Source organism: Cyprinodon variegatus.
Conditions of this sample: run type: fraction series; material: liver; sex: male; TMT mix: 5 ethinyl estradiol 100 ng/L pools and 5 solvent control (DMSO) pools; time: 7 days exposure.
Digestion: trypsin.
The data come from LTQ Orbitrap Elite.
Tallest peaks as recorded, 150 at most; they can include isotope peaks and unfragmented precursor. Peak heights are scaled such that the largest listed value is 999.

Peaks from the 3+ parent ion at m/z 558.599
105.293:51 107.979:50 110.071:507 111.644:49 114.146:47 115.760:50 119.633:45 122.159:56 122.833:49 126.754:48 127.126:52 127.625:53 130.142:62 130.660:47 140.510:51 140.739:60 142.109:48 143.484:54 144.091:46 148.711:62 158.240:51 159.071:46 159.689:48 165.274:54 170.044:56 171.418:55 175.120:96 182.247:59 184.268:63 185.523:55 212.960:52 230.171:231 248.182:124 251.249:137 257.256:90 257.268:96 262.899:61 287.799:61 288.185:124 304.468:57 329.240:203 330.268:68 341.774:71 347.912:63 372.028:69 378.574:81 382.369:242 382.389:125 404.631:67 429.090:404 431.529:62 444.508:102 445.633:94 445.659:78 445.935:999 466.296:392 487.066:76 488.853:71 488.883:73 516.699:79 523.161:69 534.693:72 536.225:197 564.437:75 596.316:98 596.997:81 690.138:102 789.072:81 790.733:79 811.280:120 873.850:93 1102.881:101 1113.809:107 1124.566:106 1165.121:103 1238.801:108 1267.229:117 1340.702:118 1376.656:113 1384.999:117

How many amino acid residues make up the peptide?
It has 11 residues.

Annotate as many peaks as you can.
175.120 y1 +R
536.225 y4 +C[+57.0215]SN
811.280 y6 +C[+57.0215]D
329.240 b1 +[+229.1629]-V
466.296 b2 +H
110.071 imm. H
230.171 cleaved tag
127.126 reporter
130.142 reporter

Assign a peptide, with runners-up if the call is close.
[+229.1629]-VHHFIC[+57.0215]DC[+57.0215]SNR - very likely, 95%

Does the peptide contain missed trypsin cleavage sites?
None.